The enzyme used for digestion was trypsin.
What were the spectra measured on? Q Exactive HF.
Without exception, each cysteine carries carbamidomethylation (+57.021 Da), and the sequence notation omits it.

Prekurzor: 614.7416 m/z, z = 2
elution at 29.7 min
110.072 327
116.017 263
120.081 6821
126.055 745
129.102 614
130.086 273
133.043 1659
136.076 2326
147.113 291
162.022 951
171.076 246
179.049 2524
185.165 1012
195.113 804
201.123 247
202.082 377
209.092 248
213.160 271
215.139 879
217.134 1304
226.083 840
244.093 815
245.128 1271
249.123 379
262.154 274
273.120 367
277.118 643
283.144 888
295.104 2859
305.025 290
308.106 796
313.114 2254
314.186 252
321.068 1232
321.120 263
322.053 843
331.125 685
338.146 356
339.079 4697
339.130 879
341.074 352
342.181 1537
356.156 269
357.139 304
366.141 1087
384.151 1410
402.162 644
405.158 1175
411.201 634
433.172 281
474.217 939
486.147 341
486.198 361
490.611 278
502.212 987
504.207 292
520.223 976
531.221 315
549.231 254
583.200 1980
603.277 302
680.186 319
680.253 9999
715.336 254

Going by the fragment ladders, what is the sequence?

The precursor at m/z 614.7416, charge 2+, has a neutral mass of 1227.469 Da.

y series from the C-terminal end, starting value H2O + H+ (19.018):
y1 179.049: +160.031 = C(+57.02)
y2 339.079: +160.030 = C(+57.02)
y3 486.147: +147.068 = F
y4 583.200: +97.053 = P
y5 680.253: +97.053 = P
The gap from the last y ion to the whole peptide (MH+) is 548.22, which corresponds to an open gap

b ladder from the N-terminus, baseline proton = 1.007:
b2 244.093: +243.086 = a gap that may be D + Q, or E + N, or G + W (this step gives no order)
b3 331.125: +87.032 = S
b4 402.162: +71.037 = A
b5 549.231: +147.069 = F

The steps fix [gap 243.086]SAFPPFCC, where a mass stands for residues that they leave open.

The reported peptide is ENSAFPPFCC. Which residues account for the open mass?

The gap of 243.086 is EN, calculated 243.086.
Whole peptide: calculated 1227.469 Da, measured 1227.469.

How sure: 0.99
Peaks accounted for: {"120.081": "Imm-F", "133.043": "Imm-C(cam)", "179.049": "y1", "195.113": "PP internal", "202.082": "NS internal", "217.134": "FP-CO internal", "226.083": "b2-H2O", "244.093": "b2", "245.128": "FP internal", "273.120": "NSA internal", "308.106": "FC internal", "313.114": "b3-H2O", "321.068": "y2-H2O", "331.125": "b3", "339.079": "y2", "342.181": "FPP internal", "384.151": "b4-H2O", "402.162": "b4", "405.158": "PFC internal", "486.147": "y3", "502.212": "PPFC internal", "531.221": "b5-H2O", "549.231": "b5", "583.200": "y4", "680.253": "y5"}